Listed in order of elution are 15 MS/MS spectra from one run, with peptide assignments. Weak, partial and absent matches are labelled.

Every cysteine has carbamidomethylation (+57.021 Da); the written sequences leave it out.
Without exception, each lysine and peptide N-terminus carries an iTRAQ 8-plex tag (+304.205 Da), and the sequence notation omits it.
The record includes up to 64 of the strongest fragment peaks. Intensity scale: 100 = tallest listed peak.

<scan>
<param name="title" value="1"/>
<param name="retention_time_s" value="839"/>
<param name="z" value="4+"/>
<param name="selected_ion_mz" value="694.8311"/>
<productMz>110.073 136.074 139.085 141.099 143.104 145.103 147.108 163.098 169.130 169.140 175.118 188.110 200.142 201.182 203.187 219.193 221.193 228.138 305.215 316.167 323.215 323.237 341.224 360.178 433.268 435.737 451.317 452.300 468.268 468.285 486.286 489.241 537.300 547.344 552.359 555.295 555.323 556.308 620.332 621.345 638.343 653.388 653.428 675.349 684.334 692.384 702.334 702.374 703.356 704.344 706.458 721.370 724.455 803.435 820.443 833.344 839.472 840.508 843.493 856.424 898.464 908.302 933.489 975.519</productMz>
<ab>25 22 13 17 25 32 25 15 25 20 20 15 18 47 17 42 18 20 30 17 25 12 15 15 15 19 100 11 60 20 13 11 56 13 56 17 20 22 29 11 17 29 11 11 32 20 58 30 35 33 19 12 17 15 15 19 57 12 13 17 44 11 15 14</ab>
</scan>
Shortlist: {"YSM(ox)PVYENDDNSSIDATTK selected as M+2": "35%", "YSM(ox)PVYEN(deam)DDNSSIDATTK selected as M+1": "30%", "YSM(ox)PVYENDDN(deam)SSIDATTK selected as M+1": "25%"}
The 1 Da shift has two readings: isotope or deamidation.
What each peak is (first sequence):
| m/z | ion |
|---|---|
| 136.074 | Y immonium |
| 451.317 | y1 |
| 468.268 | b1 |
| 537.300 | b2-H2O |
| 552.359 | y2 |
| 555.295 | y8-NH3 2+ |
| 638.343 | b3-CH4SO |
| 684.334 | b3-H2O |
| 702.334 | b3 |
| 724.455 | y4 |
| 839.472 | y5 |
| 898.464 | b5 |

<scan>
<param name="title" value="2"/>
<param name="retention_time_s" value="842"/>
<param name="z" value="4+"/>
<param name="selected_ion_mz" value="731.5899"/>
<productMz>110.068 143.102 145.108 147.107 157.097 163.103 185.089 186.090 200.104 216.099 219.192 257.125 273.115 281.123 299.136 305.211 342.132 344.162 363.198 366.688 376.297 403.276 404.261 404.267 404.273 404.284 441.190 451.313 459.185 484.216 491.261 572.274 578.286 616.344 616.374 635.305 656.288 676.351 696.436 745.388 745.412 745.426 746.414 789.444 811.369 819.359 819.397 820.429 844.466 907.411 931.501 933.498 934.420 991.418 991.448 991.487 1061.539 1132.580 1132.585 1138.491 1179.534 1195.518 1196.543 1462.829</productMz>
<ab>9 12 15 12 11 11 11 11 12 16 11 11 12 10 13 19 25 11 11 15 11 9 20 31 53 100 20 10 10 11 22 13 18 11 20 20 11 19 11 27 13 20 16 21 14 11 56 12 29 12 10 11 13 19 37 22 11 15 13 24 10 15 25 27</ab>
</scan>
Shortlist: {"VPDEVSQN(deam)GAPSNQGFGDSPGSQSTR": "70%", "VPDEVSQNGAPSNQGFGDSPGSQSTR selected as M+1": "10%"}
The 1 Da shift has two readings: isotope or deamidation.
What each peak is (first sequence):
| m/z | ion |
|---|---|
| 281.123 | internal PSN-H2O |
| 299.136 | internal PSN |
| 305.211 | cleaved tag |
| 363.198 | y3 |
| 366.688 | y7 2+ |
| 404.284 | b1 |
| 484.216 | internal PSNQG |
| 491.261 | y4 |
| 578.286 | y5 |
| 635.305 | y6 |
| 656.288 | internal PDEVSQ |
| 745.412 | b4 |
| 811.369 | y16 2+ |
| 819.397 | y8 |
| 844.466 | b5 |
| 931.501 | b6 |
| 934.420 | y9 |
| 991.448 | y10 |
| 1138.491 | y11 |
| 1195.518 | y12 |

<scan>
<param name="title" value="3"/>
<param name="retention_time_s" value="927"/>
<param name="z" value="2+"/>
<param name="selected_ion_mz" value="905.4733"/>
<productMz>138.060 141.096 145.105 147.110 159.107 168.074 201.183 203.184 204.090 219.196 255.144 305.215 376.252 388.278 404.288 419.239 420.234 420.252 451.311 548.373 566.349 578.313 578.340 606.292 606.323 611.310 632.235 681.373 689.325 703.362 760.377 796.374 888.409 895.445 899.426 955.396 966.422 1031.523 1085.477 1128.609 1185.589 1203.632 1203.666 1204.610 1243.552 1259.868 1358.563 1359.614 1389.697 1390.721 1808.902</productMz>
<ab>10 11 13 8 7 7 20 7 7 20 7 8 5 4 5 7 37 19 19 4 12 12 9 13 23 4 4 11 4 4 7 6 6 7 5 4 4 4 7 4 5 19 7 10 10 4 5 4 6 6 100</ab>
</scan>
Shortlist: {"DWPGPGVDDDK selected as M+1": "99%"}
What each peak is:
| m/z | ion |
|---|---|
| 305.215 | cleaved tag |
| 420.234 | b1 |
| 451.311 | y1 |
| 566.349 | y2 |
| 578.313 | a2 |
| 606.323 | b2 |
| 681.373 | y3 |
| 703.362 | b3 |
| 1031.523 | y7-H2O |
| 1185.589 | y9-H2O |
| 1203.632 | y9 |
| 1389.697 | y10 |

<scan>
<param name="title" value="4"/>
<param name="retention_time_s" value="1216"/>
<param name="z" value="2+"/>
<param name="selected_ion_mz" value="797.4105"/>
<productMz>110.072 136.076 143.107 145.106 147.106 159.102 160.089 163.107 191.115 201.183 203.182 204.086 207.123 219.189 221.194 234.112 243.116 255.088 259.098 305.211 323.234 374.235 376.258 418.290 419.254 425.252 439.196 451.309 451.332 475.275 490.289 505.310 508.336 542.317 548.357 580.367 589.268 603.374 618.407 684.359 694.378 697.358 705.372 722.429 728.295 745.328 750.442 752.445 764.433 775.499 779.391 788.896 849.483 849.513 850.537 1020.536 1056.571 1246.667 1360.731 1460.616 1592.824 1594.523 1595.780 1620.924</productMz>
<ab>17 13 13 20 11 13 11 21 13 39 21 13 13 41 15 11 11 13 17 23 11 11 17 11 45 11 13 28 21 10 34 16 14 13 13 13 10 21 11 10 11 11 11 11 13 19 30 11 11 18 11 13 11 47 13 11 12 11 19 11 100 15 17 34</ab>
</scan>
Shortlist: {"NALFVPHYNTN": "99%"}
Precursor error: -11.9 ppm
What each peak is:
| m/z | ion |
|---|---|
| 110.072 | H immonium |
| 136.076 | Y immonium |
| 234.112 | y2 |
| 305.211 | cleaved tag |
| 419.254 | b1 |
| 490.289 | b2 |
| 542.317 | b7 2+ |
| 603.374 | b3 |
| 728.295 | y6-NH3 |
| 745.328 | y6 |
| 750.442 | b4 |
| 788.896 | precursor-NH3 2+ |
| 849.513 | b5 |
| 1246.667 | b8 |
| 1360.731 | b9 |

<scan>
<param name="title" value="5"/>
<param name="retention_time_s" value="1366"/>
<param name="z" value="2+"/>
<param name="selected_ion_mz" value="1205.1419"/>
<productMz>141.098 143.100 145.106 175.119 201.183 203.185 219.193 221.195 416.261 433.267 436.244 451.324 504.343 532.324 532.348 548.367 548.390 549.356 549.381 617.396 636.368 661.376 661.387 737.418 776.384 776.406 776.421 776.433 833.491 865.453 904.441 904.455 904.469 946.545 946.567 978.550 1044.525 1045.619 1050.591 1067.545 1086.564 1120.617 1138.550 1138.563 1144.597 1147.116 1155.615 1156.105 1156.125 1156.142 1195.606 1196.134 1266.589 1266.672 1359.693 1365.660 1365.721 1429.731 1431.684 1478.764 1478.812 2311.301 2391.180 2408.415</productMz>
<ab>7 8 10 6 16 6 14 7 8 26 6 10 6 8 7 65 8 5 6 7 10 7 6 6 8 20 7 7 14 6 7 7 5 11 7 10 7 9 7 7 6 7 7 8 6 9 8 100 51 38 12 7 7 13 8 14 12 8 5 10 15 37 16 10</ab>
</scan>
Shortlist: {"MTVTQLAASGGPGAASATDVAAR selected as M+2": "80%"}
What each peak is:
| m/z | ion |
|---|---|
| 175.119 | y1 |
| 416.261 | y4 |
| 636.368 | b3 |
| 737.418 | b4 |
| 978.550 | b6 |
| 1086.564 | y12 |
| 1120.617 | b8 |
| 1195.606 | precursor-NH3 2+ |
| 1429.731 | y17 |

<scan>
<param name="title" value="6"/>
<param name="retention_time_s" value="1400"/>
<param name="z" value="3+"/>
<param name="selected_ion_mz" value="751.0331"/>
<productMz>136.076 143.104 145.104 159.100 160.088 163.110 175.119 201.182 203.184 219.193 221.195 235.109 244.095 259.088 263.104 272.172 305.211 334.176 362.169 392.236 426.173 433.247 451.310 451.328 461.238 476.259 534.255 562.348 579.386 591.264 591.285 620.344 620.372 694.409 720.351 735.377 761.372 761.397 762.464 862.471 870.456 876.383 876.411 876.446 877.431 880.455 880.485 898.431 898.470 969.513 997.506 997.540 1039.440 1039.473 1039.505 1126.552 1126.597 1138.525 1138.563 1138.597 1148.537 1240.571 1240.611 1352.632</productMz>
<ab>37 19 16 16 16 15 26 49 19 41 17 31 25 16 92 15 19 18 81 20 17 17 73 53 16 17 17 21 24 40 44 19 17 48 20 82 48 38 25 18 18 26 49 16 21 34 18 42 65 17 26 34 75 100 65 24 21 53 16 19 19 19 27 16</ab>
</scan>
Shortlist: {"SLDDYVENMGEN(deam)QK": "75%", "SLDDYVENMGENQ(deam)K": "20%"}
The peaks do not settle the modification site.
What each peak is (first sequence):
| m/z | ion |
|---|---|
| 136.076 | Y immonium |
| 305.211 | cleaved tag |
| 392.236 | b1 |
| 451.310 | y1 |
| 562.348 | y2-NH3 |
| 579.386 | y2 |
| 620.344 | b3 |
| 694.409 | y3 |
| 735.377 | b4 |
| 862.471 | y5-H2O |
| 880.455 | y5 |
| 898.431 | b5 |
| 969.513 | a6 |
| 997.506 | b6 |
| 1126.552 | b7 |
| 1240.611 | b8 |

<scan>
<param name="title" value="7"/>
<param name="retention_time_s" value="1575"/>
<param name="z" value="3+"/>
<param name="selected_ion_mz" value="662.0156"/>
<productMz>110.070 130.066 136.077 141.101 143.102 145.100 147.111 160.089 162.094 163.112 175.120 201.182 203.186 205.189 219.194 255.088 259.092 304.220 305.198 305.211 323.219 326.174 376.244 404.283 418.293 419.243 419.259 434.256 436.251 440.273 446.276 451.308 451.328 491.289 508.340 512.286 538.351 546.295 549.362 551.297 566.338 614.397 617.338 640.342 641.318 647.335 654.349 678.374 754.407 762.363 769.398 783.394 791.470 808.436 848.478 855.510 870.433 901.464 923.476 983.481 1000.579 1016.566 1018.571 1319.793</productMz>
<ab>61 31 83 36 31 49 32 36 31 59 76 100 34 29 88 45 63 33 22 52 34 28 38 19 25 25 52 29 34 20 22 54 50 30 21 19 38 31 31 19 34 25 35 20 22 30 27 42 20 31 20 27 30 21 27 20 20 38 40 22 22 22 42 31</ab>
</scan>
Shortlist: {"EGYESLVFHATGVGGR selected as M+1": "99%"}
Protein: Uncharacterized protein (Ahy_A01g004804, A0A445EXA4)
What each peak is:
| m/z | ion |
|---|---|
| 110.070 | H immonium |
| 136.077 | Y immonium |
| 175.120 | y1 |
| 434.256 | b1 |
| 546.295 | y6 |
| 617.338 | y7 |
| 654.349 | b3 |
| 754.407 | y8 |
| 783.394 | b4 |
| 901.464 | y9 |
| 983.481 | b6 |

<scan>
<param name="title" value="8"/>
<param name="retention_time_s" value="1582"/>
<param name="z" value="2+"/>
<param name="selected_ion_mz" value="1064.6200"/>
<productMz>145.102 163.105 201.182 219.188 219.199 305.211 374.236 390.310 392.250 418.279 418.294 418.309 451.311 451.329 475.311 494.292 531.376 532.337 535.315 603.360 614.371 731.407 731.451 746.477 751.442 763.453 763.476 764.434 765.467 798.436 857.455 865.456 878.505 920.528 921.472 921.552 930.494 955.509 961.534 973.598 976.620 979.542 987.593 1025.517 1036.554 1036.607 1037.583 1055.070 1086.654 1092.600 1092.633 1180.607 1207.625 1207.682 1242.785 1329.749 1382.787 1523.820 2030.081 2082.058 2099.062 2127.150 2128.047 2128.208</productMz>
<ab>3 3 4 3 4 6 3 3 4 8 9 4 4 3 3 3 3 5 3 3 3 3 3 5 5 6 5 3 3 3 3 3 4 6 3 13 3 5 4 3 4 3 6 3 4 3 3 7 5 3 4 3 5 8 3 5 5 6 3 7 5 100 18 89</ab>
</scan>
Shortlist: {"IGGAQFTLN(deam)GIHYK": "75%", "IGGAQFTLNGIHYK selected as M+1": "15%"}
The 1 Da shift has two readings: isotope or deamidation.
What each peak is (first sequence):
| m/z | ion |
|---|---|
| 305.211 | cleaved tag |
| 418.294 | b1 |
| 451.311 | y1 |
| 475.311 | b2 |
| 532.337 | b3 |
| 614.371 | y2 |
| 751.442 | y3 |
| 878.505 | b6 |
| 921.552 | y5 |
| 961.534 | b7-H2O |
| 979.542 | b7 |
| 1036.554 | y6 |
| 1092.633 | b8 |
| 1207.682 | b9 |

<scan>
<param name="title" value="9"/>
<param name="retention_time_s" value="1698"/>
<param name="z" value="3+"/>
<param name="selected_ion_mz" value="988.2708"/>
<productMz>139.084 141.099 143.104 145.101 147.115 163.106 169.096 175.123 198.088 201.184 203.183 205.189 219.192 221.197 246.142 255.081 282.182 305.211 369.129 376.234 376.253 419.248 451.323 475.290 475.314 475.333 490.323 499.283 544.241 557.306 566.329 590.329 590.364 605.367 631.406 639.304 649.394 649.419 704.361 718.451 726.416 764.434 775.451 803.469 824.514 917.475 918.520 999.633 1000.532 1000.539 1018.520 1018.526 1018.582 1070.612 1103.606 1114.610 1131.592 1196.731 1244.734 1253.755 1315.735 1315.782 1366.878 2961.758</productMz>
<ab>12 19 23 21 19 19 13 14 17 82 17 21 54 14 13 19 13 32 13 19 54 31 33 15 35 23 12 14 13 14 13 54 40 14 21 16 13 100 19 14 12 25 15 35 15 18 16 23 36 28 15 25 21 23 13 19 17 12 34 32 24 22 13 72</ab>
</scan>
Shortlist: {"AVNNVN(deam)TIIAPALIGKDPTK": "45%", "AVNN(deam)VNTIIAPALIGKDPTK": "30%", "AVN(deam)NVNTIIAPALIGKDPTK": "15%"}
What each peak is (first sequence):
| m/z | ion |
|---|---|
| 282.182 | internal IAP |
| 305.211 | cleaved tag |
| 376.253 | b1 |
| 451.323 | y1 |
| 475.314 | b2 |
| 590.364 | y5-NH3 2+ |
| 631.406 | y3-H2O |
| 649.419 | y3 |
| 764.434 | y4 |
| 824.514 | y10 2+ |
| 1000.539 | b7-H2O |
| 1114.610 | b8-NH3 |
| 1196.731 | y5 |
| 1244.734 | b9 |
| 1253.755 | y6 |
| 1315.735 | b10 |
| 1366.878 | y7 |

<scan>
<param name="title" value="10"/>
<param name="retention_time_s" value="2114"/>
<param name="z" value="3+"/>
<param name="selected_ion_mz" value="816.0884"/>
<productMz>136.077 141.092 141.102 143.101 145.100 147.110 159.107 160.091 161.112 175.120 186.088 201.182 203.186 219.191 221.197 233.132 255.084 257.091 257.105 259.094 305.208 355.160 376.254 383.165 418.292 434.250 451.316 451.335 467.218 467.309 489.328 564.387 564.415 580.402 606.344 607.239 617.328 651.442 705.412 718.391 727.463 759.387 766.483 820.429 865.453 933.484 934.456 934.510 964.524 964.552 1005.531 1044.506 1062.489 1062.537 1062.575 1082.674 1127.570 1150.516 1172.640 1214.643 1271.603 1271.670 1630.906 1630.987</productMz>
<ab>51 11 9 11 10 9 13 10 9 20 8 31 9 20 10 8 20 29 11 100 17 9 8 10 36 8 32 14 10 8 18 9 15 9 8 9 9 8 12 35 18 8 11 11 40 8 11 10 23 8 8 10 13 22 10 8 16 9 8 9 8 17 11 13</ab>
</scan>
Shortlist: {"IAN(deam)DTNAGLGSYVFTNSIQR": "75%", "IANDTN(deam)AGLGSYVFTNSIQR": "15%"}
The peaks do not settle the modification site.
Protein: Succinate-semialdehyde dehydrogenase (Ahy_A07g035935, A0A445CEU3)
What each peak is (first sequence):
| m/z | ion |
|---|---|
| 136.077 | Y immonium |
| 175.120 | y1 |
| 418.292 | b1 |
| 489.328 | b2 |
| 617.328 | y5 |
| 718.391 | y6 |
| 820.429 | b5 |
| 865.453 | y7 |
| 964.524 | y8 |
| 1005.531 | b7 |
| 1044.506 | b8-H2O |
| 1062.537 | b8 |
| 1127.570 | y9 |
| 1214.643 | b10-H2O |

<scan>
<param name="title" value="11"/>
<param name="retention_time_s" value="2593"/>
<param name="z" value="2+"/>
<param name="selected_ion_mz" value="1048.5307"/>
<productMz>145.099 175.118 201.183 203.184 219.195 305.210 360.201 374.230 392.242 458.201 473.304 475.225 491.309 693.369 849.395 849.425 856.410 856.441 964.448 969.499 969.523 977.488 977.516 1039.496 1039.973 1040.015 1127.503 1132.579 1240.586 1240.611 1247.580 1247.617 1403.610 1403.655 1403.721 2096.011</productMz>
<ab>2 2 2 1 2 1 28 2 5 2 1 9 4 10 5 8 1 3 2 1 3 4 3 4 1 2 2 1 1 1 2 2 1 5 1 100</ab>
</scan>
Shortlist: {"SVSDYLYNNFLN(deam)GQR selected as M+1": "90%"}
Protein: Acidic endochitinase (DS421_19g668200, A0A6B9VCC1)
What each peak is:
| m/z | ion |
|---|---|
| 175.118 | y1 |
| 305.210 | cleaved tag |
| 360.201 | y3 |
| 392.242 | b1 |
| 458.201 | y4-NH3 |
| 473.304 | b2-H2O |
| 475.225 | y4 |
| 491.309 | b2 |
| 693.369 | b4 |
| 849.425 | y7 |
| 856.441 | b5 |
| 969.523 | b6 |
| 1039.496 | precursor-NH3 2+ |
| 1132.579 | b7 |

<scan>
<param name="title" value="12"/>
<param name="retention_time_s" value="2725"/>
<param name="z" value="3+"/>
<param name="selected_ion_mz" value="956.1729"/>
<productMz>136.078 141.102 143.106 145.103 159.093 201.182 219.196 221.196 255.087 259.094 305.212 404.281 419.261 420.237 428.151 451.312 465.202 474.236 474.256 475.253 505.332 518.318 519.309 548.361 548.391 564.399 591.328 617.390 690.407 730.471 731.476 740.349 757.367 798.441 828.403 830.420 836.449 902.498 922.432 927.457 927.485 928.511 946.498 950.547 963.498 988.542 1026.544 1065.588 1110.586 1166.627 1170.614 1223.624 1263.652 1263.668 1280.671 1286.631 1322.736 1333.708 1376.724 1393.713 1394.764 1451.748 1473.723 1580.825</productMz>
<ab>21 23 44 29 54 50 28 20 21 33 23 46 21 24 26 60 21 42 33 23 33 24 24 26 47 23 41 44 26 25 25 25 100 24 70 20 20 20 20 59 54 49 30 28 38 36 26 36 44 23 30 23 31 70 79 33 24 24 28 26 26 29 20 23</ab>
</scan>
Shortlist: {"VGGVIGYDNTLWNGSVVAPADAPMR selected as M+3": "60%", "VGGVIGYDNTLWN(deam)GSVVAPADAPMR selected as M+2": "35%"}
The 1 Da shift has two readings: isotope or deamidation.
Protein: caffeoyl-CoA O-methyltransferase (Ahy_A10g049222, A0A445B6V5)
What each peak is (first sequence):
| m/z | ion |
|---|---|
| 136.078 | Y immonium |
| 159.093 | W immonium |
| 305.212 | cleaved tag |
| 404.281 | b1 |
| 474.256 | y4 |
| 518.318 | b3 |
| 617.390 | b4 |
| 730.471 | b5 |
| 731.476 | b5 13C |
| 740.349 | y7-NH3 |
| 757.367 | y7 |
| 828.403 | y8 |
| 927.485 | y9 |
| 950.547 | b7 |
| 1026.544 | y10 |
| 1065.588 | b8 |
| 1170.614 | y12 |
| 1263.652 | b10-NH3 |
| 1280.671 | b10 |
| 1376.724 | b11-NH3 |

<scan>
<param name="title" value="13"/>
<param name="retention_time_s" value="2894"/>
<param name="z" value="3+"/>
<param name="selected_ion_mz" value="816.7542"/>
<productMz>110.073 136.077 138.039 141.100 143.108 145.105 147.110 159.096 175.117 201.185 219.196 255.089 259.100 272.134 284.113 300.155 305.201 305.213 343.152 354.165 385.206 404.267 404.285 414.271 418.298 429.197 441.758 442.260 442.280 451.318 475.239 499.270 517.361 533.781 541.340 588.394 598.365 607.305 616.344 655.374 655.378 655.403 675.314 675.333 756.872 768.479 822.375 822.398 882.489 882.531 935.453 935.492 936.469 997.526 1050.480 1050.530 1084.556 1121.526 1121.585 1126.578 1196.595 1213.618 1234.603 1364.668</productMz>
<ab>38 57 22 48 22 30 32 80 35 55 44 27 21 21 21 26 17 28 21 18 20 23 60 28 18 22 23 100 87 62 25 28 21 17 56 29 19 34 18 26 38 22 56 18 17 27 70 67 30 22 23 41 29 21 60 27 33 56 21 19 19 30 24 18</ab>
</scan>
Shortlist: {"HVGGLNN(deam)SELADIFAEWNR selected as M+1": "85%", "HVGGLN(deam)NSELADIFAEWNR selected as M+1": "5%"}
What each peak is (first sequence):
| m/z | ion |
|---|---|
| 110.073 | H immonium |
| 175.117 | y1 |
| 272.134 | y2-NH3 |
| 300.155 | internal LAD |
| 305.213 | cleaved tag |
| 414.271 | a1 |
| 429.197 | internal ELAD |
| 441.758 | b6 2+ |
| 442.260 | b1 |
| 475.239 | y3 |
| 499.270 | b7 2+ |
| 533.781 | b8-H2O 2+ |
| 541.340 | b2 |
| 598.365 | b3 |
| 607.305 | b9 2+ |
| 655.378 | b4 |
| 675.314 | y5 |
| 756.872 | b12 2+ |
| 768.479 | b5 |
| 822.398 | y6 |
| 882.489 | b6 |
| 935.453 | y7 |
| 997.526 | b7 |
| 1050.480 | y8 |
| 1084.556 | b8 |
| 1121.526 | y9 |
| 1196.595 | b9-NH3 |
| 1213.618 | b9 |
| 1234.603 | y10 |

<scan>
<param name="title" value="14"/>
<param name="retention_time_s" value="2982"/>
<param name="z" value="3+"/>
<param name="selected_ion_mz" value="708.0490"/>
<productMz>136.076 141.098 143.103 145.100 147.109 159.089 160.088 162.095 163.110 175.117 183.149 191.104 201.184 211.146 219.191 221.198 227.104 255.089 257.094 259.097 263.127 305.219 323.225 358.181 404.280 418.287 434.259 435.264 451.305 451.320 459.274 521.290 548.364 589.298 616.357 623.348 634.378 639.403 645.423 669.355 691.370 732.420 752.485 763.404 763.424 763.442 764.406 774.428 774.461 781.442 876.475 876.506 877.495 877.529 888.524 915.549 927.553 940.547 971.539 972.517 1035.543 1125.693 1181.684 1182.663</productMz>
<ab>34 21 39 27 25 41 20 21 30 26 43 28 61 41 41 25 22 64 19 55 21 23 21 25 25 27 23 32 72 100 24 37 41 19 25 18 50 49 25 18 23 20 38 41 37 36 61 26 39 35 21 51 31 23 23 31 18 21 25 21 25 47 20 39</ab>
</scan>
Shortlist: {"ESIELPLM(ox)NPELFLR selected as M+1": "95%"}
What each peak is:
| m/z | ion |
|---|---|
| 175.117 | y1 |
| 434.259 | b1 |
| 435.264 | y3 |
| 521.290 | b2 |
| 548.364 | y4 |
| 616.357 | b3-H2O |
| 623.348 | y10 2+ |
| 634.378 | b3 |
| 763.404 | b4 |
| 764.406 | b4 13C |
| 774.461 | y6 |
| 876.506 | b5 |
| 971.539 | y8-CH4SO |
| 1035.543 | y8 |
| 1181.684 | y10-CH4SO |

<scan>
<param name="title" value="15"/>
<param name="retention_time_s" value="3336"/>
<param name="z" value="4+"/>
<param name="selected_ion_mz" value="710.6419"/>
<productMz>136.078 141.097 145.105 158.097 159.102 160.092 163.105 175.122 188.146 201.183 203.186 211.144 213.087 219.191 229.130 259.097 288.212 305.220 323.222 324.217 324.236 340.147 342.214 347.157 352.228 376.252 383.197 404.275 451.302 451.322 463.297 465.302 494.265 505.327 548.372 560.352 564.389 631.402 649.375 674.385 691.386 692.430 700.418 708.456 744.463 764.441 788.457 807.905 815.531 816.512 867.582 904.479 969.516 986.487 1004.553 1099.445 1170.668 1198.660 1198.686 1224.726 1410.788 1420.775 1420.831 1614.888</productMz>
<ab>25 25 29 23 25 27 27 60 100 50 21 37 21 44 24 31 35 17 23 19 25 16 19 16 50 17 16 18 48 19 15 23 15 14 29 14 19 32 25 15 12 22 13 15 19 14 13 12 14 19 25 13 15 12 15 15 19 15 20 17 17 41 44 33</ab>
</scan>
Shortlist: {"TERPLPAEVMADIEDIFKR selected as M+1": "55%"}
What each peak is:
| m/z | ion |
|---|---|
| 175.122 | y1 |
| 649.375 | b9 2+ |
| 674.385 | b3-NH3 |
| 788.457 | b4 |
| 867.582 | y4 |
| 969.516 | y14 2+ |
| 986.487 | b15 2+ |
| 1198.686 | b8 |
| 1224.726 | y7 |
| 1410.788 | y9 |

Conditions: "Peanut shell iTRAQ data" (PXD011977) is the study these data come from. Biological source: Arachis hypogaea. iTRAQ-labelled peptides pooled, fractionated by high-pH (pH 9.8) reversed-phase HPLC on a Prominence system, fractions analysed on a TripleTOF 5600. Sample conditions: run type: fraction series; material: shell; extract: high-pH reversed-phase peptide fraction; itraq channels: mixed treatment conditions. Digestion of the proteins employed trypsin. Instrument of acquisition: TripleTOF 5600.